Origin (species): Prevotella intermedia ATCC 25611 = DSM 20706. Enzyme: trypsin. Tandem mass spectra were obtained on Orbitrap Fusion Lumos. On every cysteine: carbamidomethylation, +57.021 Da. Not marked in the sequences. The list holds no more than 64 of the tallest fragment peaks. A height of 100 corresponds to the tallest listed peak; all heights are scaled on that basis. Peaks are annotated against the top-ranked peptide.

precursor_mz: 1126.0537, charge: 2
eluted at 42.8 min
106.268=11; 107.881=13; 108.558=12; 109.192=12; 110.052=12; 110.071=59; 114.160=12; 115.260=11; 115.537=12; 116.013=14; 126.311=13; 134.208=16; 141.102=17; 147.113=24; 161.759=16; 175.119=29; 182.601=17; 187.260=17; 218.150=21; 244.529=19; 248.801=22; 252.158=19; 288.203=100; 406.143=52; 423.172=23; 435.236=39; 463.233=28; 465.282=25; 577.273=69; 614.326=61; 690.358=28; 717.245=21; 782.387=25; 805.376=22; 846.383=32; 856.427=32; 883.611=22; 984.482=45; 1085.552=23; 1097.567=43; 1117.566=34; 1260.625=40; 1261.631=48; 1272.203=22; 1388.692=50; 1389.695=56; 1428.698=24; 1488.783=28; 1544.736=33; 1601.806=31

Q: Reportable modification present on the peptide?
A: Yes. To be listed: oxidation on M3.

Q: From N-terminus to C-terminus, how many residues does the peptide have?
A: 19 amino acid residues.

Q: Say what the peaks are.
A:
175.119	y1
288.203	y2
614.326	y5
856.427	y8
984.482	y9
1097.567	y10
1260.625	y11
1388.692	y12
1601.806	y14
423.172	b3
406.143	b3-NH3
846.383	b7-NH3
1261.631	y11 isotope
1389.695	y12 isotope

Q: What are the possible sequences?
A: QFM(ox)LNNVQYLQGGQPNDLR - 99%

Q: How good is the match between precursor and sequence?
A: Theory gives m/z 1126.0499; the error is then +3.4 ppm.